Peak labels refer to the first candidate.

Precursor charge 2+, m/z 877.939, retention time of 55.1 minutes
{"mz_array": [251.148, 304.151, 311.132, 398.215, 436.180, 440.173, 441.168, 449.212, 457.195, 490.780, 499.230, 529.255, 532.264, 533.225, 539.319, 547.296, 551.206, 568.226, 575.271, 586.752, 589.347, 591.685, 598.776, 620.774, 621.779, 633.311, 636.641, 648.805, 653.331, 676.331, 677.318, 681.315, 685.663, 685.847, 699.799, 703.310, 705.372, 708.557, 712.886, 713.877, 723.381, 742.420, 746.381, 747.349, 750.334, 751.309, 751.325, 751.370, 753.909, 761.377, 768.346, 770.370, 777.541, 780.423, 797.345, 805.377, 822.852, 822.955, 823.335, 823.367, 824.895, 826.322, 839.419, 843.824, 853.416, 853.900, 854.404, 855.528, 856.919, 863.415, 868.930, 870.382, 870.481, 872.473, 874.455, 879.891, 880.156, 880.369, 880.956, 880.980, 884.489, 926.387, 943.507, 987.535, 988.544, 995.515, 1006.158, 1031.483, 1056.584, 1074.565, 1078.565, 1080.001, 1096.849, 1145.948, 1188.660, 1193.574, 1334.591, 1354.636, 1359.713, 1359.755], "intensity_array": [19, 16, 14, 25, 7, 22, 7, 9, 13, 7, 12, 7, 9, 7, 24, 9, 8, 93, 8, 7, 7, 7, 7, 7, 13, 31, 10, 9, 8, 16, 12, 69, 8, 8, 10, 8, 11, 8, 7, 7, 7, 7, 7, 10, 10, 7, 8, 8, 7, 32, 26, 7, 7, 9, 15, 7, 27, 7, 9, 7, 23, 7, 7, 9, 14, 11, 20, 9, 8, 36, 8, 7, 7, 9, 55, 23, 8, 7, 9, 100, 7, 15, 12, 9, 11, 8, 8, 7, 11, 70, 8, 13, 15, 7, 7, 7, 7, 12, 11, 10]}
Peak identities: y4 532.264, y5 633.311, y6 761.377, y7 874.455, y8 987.535, y9 1074.565, b3 311.132, b4 440.173, b5 568.226, b6 681.315, b7 768.346, y12-H2O++ 713.877, b5-NH3 551.206, b7-H2O 750.334, b7-NH3 751.325, b8-H2O 863.415, prec-H2O++ 868.930, y8 iso1 988.544
Rank 1: [Gln->pyro-Glu]-QQAEQISILQTEVER
Confidence: almost certain, 99%
Modified residues: cyclisation to pyroglutamate on the N-terminus
Calculated monoisotopic mass: 1753.8846 Da
Backbone bonds with an ion: 9 of 14
Precursor neutral mass: 1753.863 Da
Residues the ladder does not order: Q1-A3, E12-R15

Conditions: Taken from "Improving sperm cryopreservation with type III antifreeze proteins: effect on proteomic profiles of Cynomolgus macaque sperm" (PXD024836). Recorded for this sample: organism: Macaca fascicularis; material: sperm. The digestion used trypsin. MS used: timsTOF Pro.